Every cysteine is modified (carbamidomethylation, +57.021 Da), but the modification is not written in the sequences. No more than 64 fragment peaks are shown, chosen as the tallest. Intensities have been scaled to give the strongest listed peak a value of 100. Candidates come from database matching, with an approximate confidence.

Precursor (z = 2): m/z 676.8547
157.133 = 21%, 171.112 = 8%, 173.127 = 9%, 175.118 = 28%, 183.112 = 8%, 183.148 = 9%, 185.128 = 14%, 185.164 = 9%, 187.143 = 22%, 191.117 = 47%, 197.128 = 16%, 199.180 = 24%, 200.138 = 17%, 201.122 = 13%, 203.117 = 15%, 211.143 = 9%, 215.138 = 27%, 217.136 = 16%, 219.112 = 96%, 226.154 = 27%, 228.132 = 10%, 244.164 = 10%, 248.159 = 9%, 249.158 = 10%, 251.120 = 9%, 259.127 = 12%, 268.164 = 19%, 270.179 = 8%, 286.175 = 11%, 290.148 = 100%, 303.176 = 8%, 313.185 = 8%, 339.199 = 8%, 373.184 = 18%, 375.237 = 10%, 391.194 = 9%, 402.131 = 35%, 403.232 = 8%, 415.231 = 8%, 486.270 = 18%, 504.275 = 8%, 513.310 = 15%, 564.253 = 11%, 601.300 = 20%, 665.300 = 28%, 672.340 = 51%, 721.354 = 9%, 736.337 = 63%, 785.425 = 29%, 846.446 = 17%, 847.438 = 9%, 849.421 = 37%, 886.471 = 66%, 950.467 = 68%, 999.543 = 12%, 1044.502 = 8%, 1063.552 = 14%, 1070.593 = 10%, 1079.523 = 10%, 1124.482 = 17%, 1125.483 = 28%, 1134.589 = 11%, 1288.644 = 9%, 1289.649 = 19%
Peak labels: 157.133 (AI-CO internal), 175.118 (y1), 185.128 (AI internal), 187.143 (IT-CO internal), 191.117 (a2), 197.128 (IT-H2O internal), 215.138 (IT internal), 219.112 (b2), 268.164 (AIT-H2O internal), 286.175 (AIT internal), 290.148 (b3), 303.176 (y3), 375.237 (a4), 403.232 (b4), 486.270 (b5-H2O), 504.275 (b5), 564.253 (y5), 601.300 (y6-CH4SO), 665.300 (y6), 672.340 (y7-CH4SO), 736.337 (y7), 785.425 (y8-CH4SO), 849.421 (y8), 886.471 (y9-CH4SO), 950.467 (y9), 1063.552 (y10), 1070.593 (y11-CH4SO), 1134.589 (y11)
Suggested sequence: AFAITIATNM(+15.99)AGR
Confidence: confident
Modifications: oxidation on M10 | Elemental formula: C58H97N17O18S | Calculated mass: 1351.6918 Da | Order not shown by the fragments: A1-F2, N9-M10, A11-G12

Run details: The digest was prepared with trypsin. MS used: Q Exactive.